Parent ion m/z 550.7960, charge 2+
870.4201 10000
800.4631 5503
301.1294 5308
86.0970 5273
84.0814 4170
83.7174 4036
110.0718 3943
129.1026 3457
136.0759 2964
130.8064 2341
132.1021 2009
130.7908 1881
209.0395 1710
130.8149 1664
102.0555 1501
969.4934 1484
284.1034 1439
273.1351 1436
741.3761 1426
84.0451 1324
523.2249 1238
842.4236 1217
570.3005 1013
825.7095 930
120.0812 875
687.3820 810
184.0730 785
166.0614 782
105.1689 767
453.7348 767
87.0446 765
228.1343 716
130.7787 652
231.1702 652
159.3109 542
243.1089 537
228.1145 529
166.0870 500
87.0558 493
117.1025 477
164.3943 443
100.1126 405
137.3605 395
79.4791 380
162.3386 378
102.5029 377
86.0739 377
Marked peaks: 132.1021: y1 | 231.1702: y2 | 687.3820: y6 | 800.4631: y7 | 301.1294: b2 | 741.3761: b6 | 870.4201: b7 | 969.4934: b8 | 273.1351: a2 | 842.4236: a7 | 84.0451: imm E-H2O | 86.0970: imm L/I | 87.0558: imm N | 102.0555: imm E | 110.0718: imm H | 136.0759: imm Y
Candidate: YHLRGNEVL (firm, 99%)
Elemental formula: C49H77N15O14 | Precursor mass error: +0.0 ppm | Intensity explained: 56% | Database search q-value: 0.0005 | Measured neutral mass: 1099.577 Da | Stretches of unproven order: Y1-H2, R4-N6

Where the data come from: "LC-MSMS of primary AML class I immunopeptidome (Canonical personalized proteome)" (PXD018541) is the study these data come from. Taxonomy: Homo sapiens. The sample: material: leukemic blasts; clinical group: acute myeloid leukemia; extract: MHC class I peptides. Proteolytic digestion was not part of the sample preparation. The instrument was Q Exactive HF.